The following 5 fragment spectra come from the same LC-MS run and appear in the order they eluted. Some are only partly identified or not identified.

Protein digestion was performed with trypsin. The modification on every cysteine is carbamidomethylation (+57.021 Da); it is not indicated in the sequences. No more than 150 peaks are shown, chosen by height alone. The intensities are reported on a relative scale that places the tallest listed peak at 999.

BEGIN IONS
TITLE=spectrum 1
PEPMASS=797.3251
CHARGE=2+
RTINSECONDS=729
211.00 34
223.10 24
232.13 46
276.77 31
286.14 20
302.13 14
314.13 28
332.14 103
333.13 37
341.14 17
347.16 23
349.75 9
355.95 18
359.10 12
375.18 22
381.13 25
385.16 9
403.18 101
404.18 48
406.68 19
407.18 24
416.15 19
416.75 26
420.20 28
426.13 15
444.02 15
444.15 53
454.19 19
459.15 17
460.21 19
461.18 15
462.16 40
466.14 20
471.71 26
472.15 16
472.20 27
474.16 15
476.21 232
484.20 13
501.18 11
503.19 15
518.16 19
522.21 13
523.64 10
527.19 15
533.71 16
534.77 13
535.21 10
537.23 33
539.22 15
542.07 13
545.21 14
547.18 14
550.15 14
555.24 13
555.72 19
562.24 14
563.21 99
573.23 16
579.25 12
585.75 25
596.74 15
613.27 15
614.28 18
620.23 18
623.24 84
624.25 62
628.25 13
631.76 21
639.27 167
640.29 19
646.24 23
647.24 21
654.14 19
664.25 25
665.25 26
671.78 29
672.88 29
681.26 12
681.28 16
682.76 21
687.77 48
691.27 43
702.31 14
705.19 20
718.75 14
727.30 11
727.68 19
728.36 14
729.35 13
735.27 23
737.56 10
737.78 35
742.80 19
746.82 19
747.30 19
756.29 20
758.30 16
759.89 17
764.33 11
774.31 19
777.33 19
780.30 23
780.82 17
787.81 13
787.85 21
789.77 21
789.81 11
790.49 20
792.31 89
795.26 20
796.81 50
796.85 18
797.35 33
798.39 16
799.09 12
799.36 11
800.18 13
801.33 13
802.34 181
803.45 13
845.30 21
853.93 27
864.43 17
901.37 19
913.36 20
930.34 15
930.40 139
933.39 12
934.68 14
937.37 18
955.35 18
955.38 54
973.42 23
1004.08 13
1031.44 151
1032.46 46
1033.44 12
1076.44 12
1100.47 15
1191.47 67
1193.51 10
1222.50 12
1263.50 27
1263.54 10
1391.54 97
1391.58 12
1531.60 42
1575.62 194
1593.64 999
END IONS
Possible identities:
  TTEACTQYYEDGR [confident, 99%]
Calculated mass: 1592.6413 Da; Backbone bonds with an ion: 10 of 12; Measured neutral mass: 1592.636 Da; Residues the ladder does not order: D11-R13
Peaks accounted for: 314.13: b3-H2O, 332.14: b3, 347.16: y3, 403.18: b4, 404.18: b4 13C, 461.18: int(ACTQ), 476.21: y4, 545.21: b5-H2O, 563.21: b5, 623.24: y10-NH3^2, 631.76: y10^2, 639.27: y5, 646.24: b6-H2O, 664.25: b6, 687.77: y11-NH3^2, 737.78: y12-H2O^2, 746.82: y12^2, 774.31: b7-H2O, 792.31: b7, 802.34: y6, 913.36: y7-NH3, 930.40: y7, 937.37: b8-H2O, 955.38: b8, 1031.44: y8, 1191.47: y9, 1391.54: y11, 1593.64: precursor

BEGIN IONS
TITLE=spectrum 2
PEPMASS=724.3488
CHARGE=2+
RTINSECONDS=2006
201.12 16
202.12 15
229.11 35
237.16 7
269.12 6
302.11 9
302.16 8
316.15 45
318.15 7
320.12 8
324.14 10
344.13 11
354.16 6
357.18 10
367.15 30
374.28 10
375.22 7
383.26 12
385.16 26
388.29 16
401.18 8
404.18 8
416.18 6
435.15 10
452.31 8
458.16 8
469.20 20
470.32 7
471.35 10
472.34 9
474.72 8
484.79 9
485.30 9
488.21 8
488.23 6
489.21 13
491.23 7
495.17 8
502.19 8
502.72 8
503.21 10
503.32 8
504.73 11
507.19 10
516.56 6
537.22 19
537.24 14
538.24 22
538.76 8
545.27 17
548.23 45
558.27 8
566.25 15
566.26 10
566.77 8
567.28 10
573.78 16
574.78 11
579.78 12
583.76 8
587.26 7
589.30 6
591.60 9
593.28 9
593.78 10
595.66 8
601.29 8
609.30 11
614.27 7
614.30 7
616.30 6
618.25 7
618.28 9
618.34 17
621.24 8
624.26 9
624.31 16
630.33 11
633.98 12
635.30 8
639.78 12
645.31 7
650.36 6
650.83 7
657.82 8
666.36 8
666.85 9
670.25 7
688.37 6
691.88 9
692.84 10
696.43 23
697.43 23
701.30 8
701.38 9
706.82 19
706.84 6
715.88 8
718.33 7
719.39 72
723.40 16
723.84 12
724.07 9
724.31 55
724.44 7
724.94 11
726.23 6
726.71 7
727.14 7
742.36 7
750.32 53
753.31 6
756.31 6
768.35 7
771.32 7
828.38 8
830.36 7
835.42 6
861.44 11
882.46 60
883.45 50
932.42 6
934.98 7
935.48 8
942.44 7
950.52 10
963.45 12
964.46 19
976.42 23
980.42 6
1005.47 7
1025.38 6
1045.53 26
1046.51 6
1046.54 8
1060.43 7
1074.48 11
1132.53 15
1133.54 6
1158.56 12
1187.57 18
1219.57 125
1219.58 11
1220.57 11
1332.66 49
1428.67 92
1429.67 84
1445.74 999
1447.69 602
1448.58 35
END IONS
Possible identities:
  DLSSYYTDDLKK [probable, 90%]
Calculated mass: 1446.6878 Da; Backbone bonds with an ion: 9 of 11; Measured neutral mass: 1446.683 Da; Residues the ladder does not order: L10-K12
Peaks accounted for: 316.15: b3, 385.16: b4-H2O, 388.29: y3, 485.30: y4-H2O, 503.32: y4, 548.23: b5-H2O, 558.27: y9-NH3^2, 566.25: b5, 566.77: y9^2, 567.28: y9^2 13C, 601.29: y10-H2O^2, 618.34: y5, 657.82: y11-H2O^2, 701.38: y6-H2O, 719.39: y6, 830.36: b7, 882.46: y7, 1045.53: y8, 1132.53: y9, 1133.54: y9 13C, 1219.58: y10, 1332.66: y11, 1447.69: precursor

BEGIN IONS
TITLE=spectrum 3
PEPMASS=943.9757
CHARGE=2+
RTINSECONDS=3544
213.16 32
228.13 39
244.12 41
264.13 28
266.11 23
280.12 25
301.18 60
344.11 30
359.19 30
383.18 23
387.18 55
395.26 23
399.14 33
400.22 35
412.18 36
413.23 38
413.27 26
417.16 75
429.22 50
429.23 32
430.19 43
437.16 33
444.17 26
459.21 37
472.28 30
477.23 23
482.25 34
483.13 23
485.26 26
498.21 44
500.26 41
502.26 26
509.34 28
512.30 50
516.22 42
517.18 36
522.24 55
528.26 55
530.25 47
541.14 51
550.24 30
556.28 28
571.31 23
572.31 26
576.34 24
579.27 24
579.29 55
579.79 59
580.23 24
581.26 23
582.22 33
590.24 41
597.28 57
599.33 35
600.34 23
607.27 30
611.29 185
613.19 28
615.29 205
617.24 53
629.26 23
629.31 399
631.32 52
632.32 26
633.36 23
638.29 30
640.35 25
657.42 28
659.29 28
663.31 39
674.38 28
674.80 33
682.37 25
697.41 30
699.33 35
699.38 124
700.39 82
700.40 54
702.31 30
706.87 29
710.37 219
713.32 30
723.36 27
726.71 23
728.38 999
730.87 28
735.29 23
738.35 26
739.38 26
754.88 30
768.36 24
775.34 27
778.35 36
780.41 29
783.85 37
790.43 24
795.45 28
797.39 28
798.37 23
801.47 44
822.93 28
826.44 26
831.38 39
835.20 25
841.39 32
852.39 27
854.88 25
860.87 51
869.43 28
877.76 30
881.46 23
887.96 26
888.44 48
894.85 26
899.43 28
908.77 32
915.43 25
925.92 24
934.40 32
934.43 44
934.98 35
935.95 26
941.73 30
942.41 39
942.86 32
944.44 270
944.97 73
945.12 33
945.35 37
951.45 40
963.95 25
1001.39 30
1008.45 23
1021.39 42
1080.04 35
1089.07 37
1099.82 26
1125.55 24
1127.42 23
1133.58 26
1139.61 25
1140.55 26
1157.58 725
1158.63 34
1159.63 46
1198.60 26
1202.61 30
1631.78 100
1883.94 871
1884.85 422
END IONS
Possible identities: no peptide assigned
Measured neutral mass: 1885.937 Da

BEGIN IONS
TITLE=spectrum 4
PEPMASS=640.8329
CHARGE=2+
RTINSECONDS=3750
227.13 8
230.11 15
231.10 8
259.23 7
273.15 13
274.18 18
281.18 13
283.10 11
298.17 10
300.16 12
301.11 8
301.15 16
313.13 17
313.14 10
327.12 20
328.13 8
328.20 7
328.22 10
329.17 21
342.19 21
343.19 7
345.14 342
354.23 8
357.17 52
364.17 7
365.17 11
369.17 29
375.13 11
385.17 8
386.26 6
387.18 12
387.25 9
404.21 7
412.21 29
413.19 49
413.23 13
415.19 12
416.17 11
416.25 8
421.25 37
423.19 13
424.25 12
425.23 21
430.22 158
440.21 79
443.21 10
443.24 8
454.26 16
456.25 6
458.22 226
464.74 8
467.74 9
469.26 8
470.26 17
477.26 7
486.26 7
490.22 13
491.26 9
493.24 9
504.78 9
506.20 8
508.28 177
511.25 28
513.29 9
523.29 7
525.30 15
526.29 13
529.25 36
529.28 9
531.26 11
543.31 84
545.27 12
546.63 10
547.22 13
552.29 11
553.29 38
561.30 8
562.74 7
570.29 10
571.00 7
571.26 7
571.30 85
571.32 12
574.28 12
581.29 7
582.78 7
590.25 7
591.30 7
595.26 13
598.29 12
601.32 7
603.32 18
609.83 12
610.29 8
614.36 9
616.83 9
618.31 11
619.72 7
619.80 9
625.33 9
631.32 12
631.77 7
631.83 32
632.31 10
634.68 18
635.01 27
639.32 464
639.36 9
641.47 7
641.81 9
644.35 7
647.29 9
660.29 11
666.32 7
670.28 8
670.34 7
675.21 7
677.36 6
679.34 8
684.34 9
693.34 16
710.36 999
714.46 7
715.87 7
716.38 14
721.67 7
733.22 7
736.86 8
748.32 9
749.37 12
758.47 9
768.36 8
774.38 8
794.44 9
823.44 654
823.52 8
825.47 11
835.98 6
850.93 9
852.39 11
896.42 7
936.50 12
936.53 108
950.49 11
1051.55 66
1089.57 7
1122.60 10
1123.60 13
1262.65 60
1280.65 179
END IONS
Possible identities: no confident match
Measured neutral mass: 1279.651 Da

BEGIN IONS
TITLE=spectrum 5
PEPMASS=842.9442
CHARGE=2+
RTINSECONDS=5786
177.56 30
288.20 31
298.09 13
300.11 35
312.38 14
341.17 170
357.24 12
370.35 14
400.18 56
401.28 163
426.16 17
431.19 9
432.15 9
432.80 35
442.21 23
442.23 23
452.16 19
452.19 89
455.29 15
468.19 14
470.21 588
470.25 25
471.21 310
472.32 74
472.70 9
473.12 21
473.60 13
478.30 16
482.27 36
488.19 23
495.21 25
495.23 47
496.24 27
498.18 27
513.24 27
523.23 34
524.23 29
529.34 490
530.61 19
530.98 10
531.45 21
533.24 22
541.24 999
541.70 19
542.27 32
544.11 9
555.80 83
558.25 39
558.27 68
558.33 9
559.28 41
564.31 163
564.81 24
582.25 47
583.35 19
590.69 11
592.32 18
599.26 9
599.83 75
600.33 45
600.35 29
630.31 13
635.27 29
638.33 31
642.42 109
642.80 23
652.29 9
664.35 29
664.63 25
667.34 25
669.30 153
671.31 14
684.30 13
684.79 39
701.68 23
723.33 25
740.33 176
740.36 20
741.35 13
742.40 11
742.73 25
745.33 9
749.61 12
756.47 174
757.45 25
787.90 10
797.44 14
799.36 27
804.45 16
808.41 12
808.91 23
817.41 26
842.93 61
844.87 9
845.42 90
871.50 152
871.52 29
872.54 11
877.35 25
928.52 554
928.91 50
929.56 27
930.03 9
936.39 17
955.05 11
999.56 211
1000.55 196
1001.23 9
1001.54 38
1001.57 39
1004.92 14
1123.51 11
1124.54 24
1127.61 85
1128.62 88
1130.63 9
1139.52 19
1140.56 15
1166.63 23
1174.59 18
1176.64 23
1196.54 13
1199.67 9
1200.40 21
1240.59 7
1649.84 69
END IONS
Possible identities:
  SLERAEAGDNLGALVR[+14.0157] [probable, 85%]
Calculated mass: 1683.8904 Da; Backbone bonds with an ion: 10 of 15; Measured neutral mass: 1683.874 Da; Residues the ladder does not order: S1-A5, V15-R16
Peaks accounted for: 288.20: y2, 401.28: y3, 455.29: y4-NH3, 472.32: y4, 513.24: b10-H2O^2, 529.34: y5, 555.80: y11-H2O^2, 642.42: y6, 642.80: b13^2, 669.30: b6-NH3, 740.36: b7-NH3, 756.47: y7, 871.50: y8, 928.52: y9, 999.56: y10, 1000.55: y10 13C, 1001.57: y10 13C2, 1128.62: y11, 1139.52: b11-NH3, 1196.54: b12-NH3